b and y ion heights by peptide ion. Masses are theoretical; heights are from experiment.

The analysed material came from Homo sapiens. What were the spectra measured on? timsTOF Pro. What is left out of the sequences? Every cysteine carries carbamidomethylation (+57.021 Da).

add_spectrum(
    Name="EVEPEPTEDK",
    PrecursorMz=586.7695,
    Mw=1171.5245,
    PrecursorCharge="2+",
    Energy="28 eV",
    msms=[(229.118, 12, "b2"), (262.140, 7, "y2"), (358.161, 29, "b3"), (391.182, 8, "y3"), (455.214, 3, "b4"), (492.230, 14, "y4"), (584.256, 6, "b5"), (589.283, 100, "y5"), (718.325, 15, "y6"), (782.357, 5, "b7"), (815.378, 51, "y7"), (911.399, 4, "b8"), (944.421, 11, "y8"), (1043.489, 4, "y9")]
)

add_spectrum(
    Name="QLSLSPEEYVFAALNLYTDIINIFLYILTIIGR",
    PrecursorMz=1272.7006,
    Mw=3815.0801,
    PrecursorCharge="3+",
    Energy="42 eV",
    msms=[(232.140, 86, "y2"), (345.224, 88, "y3"), (442.266, 94, "b4"), (458.309, 88, "y4"), (559.356, 46, "y5"), (672.440, 81, "y6"), (785.524, 100, "y7"), (831.521, 74, "y14++"), (884.436, 30, "b8"), (948.588, 50, "y8"), (1061.672, 56, "y9"), (1146.568, 25, "b10"), (1191.196, 87, "y20++"), (1208.740, 81, "y10"), (1262.233, 70, "y22++"), (1293.636, 64, "b11"), (1364.673, 45, "b12"), (1662.837, 10, "b15")]
)

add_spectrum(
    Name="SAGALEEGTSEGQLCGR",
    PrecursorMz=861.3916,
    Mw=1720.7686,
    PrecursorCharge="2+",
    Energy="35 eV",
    msms=[(287.135, 65, "b4"), (392.171, 50, "y3"), (400.219, 47, "b5"), (505.255, 100, "y4"), (529.262, 68, "b6"), (633.314, 78, "y5"), (658.304, 56, "b7"), (690.335, 35, "y6"), (715.326, 60, "b8"), (816.373, 87, "b9"), (819.378, 20, "y7"), (906.410, 67, "y8"), (1007.457, 62, "y9"), (1064.479, 43, "y10"), (1089.469, 77, "b12"), (1193.521, 58, "y11"), (1322.564, 9, "y12"), (1435.648, 17, "y13")]
)

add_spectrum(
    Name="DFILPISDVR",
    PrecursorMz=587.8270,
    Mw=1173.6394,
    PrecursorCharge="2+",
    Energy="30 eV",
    msms=[(263.103, 19, "b2"), (274.187, 71, "y2"), (376.187, 56, "b3"), (476.246, 22, "y4"), (489.271, 14, "b4"), (589.330, 31, "y5"), (686.383, 100, "y6"), (799.467, 50, "y7"), (912.551, 28, "y8")]
)

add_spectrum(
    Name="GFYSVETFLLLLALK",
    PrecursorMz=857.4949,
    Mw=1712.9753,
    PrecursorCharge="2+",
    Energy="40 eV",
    msms=[(331.234, 100, "y3"), (455.193, 75, "b4"), (557.402, 56, "y5"), (670.486, 52, "y6"), (683.304, 46, "b6"), (783.570, 90, "y7"), (784.351, 61, "b7"), (930.639, 84, "y8"), (931.420, 78, "b8"), (1031.686, 9, "y9"), (1160.729, 71, "y10"), (1259.797, 33, "y11"), (1346.829, 23, "y12")]
)

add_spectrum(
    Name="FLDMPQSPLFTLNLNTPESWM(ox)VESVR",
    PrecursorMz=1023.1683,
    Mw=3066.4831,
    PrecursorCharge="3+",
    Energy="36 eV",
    msms=[(361.219, 65, "y3"), (376.187, 66, "b3"), (461.726, 63, "y7++"), (490.262, 92, "y4"), (507.227, 62, "b4"), (589.330, 49, "y5"), (604.280, 39, "b5"), (618.290, 100, "y10++"), (668.814, 81, "y11++"), (732.339, 76, "b6"), (736.366, 49, "y6"), (782.377, 87, "y13++"), (819.371, 52, "b7"), (839.399, 32, "y14++"), (895.941, 68, "y15++"), (922.445, 37, "y7"), (946.465, 23, "y16++"), (1009.477, 50, "y8"), (1029.507, 62, "b9"), (1076.541, 79, "y18++"), (1125.067, 64, "y19++"), (1176.576, 30, "b10"), (1235.573, 42, "y10")]
)

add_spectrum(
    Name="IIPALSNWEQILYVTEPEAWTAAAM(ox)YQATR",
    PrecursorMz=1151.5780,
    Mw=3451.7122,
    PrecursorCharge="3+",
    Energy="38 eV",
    msms=[(638.326, 65, "y5"), (791.870, 100, "y14++"), (856.391, 75, "y15++"), (856.398, 28, "y7"), (927.435, 73, "y8"), (998.472, 7, "y9"), (1037.981, 63, "y18++"), (1152.605, 86, "b10"), (1265.689, 53, "b11"), (1356.636, 30, "y12"), (1582.732, 13, "y14")]
)

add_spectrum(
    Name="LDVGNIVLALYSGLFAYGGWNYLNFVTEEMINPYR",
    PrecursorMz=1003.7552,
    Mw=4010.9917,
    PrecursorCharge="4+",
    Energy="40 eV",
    msms=[(338.182, 18, "y2"), (435.235, 44, "y3"), (549.278, 100, "y4"), (662.362, 53, "y5"), (711.404, 32, "b7"), (793.403, 61, "y6"), (824.488, 88, "b8"), (895.525, 39, "b9"), (1008.609, 24, "b10"), (1152.535, 67, "y9"), (1219.068, 27, "y20++")]
)

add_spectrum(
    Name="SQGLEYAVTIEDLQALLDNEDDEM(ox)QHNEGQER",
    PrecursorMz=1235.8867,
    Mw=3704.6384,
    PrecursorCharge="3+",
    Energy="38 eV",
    msms=[(386.203, 100, "b4"), (515.246, 35, "b5"), (848.415, 37, "b8"), (1062.547, 13, "b10"), (1429.623, 41, "y24++")]
)

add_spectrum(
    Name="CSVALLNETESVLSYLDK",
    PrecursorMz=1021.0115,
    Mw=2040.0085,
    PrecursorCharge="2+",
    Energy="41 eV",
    msms=[(248.070, 100, "b2"), (347.138, 64, "b3"), (375.224, 35, "y3"), (418.175, 39, "b4"), (531.260, 51, "b5"), (538.287, 39, "y4"), (625.319, 86, "y5"), (644.344, 66, "b6"), (738.403, 16, "y6"), (758.387, 75, "b7"), (837.472, 35, "y7"), (887.429, 45, "b8"), (924.504, 32, "y8"), (988.477, 50, "b9"), (1053.546, 28, "y9"), (1154.594, 34, "y10"), (1204.551, 22, "b11"), (1283.637, 54, "y11")]
)

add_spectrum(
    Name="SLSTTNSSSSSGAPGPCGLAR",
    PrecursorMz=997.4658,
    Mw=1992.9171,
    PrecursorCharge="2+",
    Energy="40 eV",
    msms=[(359.240, 86, "y3"), (673.345, 78, "y6"), (827.419, 100, "y8"), (952.422, 29, "b10"), (1167.512, 22, "b13")]
)

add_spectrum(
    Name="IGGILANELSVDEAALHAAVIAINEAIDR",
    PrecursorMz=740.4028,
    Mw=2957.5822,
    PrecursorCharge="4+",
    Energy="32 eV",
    msms=[(290.146, 55, "y2"), (341.218, 43, "b4"), (359.180, 88, "y6++"), (403.230, 46, "y3"), (415.722, 67, "y7++"), (454.302, 48, "b5"), (474.267, 64, "y4"), (507.783, 31, "y9++"), (525.340, 27, "b6"), (557.317, 40, "y10++"), (592.835, 14, "y11++"), (603.310, 97, "y5"), (639.382, 37, "b7"), (696.883, 48, "y13++"), (717.353, 70, "y6"), (768.425, 22, "b8"), (788.944, 38, "y15++"), (830.437, 100, "y7"), (881.509, 58, "b9"), (887.970, 4, "b18++"), (888.984, 33, "y17++"), (901.474, 48, "y8"), (923.489, 29, "b19++"), (946.497, 58, "y18++"), (973.023, 35, "b20++"), (996.031, 37, "y19++"), (1014.558, 47, "y9"), (1029.565, 30, "b21++"), (1039.547, 35, "y20++"), (1065.084, 56, "b22++"), (1113.626, 55, "y10"), (1160.611, 17, "y22++"), (1178.647, 20, "b24++"), (1255.700, 36, "y12"), (1392.743, 11, "b28++")]
)

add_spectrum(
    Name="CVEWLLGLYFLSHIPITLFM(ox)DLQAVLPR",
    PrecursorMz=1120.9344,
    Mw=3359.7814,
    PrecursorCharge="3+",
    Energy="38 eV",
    msms=[(260.106, 61, "b2"), (272.172, 53, "y2"), (385.256, 99, "y3"), (389.149, 100, "b3"), (484.324, 49, "y4"), (555.361, 38, "y5"), (575.228, 45, "b4"), (683.420, 39, "y6"), (688.312, 50, "b5"), (710.387, 46, "y12++"), (796.504, 34, "y7"), (801.396, 51, "b6"), (809.908, 45, "b13++"), (815.455, 47, "y14++"), (858.418, 14, "b7"), (911.531, 44, "y8"), (971.502, 16, "b8"), (1040.585, 6, "y18++"), (1058.566, 20, "y9"), (1078.584, 66, "b18++"), (1152.119, 6, "b19++"), (1195.651, 78, "y20++"), (1337.245, 33, "y23++"), (1488.774, 36, "b25++"), (1545.316, 15, "b26++")]
)

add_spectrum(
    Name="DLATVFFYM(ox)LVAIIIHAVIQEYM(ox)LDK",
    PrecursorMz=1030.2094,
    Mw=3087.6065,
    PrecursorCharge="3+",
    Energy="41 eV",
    msms=[(300.155, 74, "b3"), (401.203, 100, "b4"), (647.340, 43, "b6"), (794.924, 60, "y13++"), (942.424, 8, "y7"), (1055.508, 41, "y8"), (1148.110, 18, "y19++"), (1221.644, 62, "y20++"), (1316.660, 24, "b11")]
)